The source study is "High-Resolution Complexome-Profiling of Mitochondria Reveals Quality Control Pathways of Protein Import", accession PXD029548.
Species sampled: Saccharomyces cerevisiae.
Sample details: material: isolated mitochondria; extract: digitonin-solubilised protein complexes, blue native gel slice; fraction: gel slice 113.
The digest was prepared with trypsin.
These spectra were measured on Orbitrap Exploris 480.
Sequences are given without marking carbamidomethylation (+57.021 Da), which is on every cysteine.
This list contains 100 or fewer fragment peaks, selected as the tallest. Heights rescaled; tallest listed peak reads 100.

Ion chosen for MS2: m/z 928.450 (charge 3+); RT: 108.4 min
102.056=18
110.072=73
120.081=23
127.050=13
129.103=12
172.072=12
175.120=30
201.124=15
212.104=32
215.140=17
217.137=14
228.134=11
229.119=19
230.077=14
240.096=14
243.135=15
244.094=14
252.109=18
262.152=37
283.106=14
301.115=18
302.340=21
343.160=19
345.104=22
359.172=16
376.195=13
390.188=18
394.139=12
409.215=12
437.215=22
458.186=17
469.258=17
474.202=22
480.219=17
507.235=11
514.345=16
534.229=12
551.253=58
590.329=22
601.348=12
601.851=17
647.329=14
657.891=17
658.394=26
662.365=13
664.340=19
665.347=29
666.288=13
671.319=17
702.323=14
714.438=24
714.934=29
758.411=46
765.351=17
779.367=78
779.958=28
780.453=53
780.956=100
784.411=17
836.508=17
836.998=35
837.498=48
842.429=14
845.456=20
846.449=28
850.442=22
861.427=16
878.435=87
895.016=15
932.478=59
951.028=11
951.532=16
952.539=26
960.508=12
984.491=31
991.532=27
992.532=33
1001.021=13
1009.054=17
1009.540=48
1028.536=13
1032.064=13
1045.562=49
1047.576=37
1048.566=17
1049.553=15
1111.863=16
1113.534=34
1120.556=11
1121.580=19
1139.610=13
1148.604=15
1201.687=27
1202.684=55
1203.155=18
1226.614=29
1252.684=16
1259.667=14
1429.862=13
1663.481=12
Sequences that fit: {"[+27.9949]-SLEQDKLSDKEQQLEAELSDFFR": "outside chance, 20%", "S[+27.9949]LEQDKLSDKEQQLEAELSDFFR": "outside chance, 10%"}
Observed mass: 2782.328 Da
Ion assignments, assuming the first: 102.056: imm. E; 120.081: imm. F; 175.120: y1; 201.124: a2; 229.119: b2; 469.258: y3; 671.319: y5; 779.367: b13++; 784.411: y6; 842.429: b7; 861.427: y14-H2O++; 984.491: y8; 1113.534: y9; 1226.614: y10